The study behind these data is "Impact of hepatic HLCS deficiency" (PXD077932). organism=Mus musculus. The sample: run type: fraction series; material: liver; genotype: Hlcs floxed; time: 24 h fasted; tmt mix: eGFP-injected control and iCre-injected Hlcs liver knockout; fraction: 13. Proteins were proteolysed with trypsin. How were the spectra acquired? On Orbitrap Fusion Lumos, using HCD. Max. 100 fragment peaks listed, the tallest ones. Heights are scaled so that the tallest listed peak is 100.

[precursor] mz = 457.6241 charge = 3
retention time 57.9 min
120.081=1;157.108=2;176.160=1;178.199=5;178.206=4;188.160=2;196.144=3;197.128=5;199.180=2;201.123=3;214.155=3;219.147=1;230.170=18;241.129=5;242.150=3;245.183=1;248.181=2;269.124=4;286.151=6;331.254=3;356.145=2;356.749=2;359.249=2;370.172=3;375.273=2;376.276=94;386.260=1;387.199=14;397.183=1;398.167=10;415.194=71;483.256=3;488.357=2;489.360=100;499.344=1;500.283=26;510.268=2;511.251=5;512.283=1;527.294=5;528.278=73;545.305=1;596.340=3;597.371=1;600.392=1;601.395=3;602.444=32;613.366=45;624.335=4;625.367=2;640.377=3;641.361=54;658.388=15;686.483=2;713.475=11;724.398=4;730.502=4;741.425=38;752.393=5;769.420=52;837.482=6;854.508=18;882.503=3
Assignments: 376.276: y1 | 489.360: y2 | 245.183: y2 2+ | 602.444: y3 | 730.502: y4 | 286.151: b2 | 415.194: b3 | 528.278: b4 | 641.361: b5 | 769.420: b6 | 882.503: b7 | 359.249: y1-NH3 | 713.475: y4-NH3 | 269.124: b2-NH3 | 397.183: b3-H2O | 398.167: b3-NH3 | 510.268: b4-H2O | 511.251: b4-NH3 | 624.335: b5-NH3 | 752.393: b6-NH3 | 387.199: a3 | 500.283: a4 | 613.366: a5 | 741.425: a6 | 854.508: a7 | 214.155: LQ-CO internal | 242.150: LQ internal | 230.170: whole tag
Candidates:
1. REEILQILK[TMT6plex] (99%)
PTMs: a TMT 6/10/11-plex tag on K9 | Matched intensity: 87% | Cleavages seen: 7 of 8 | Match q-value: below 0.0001 | Protein: Microsomal triglyceride transfer protein large subunit (Mttp, O08601) | Observed mass: 1369.850 Da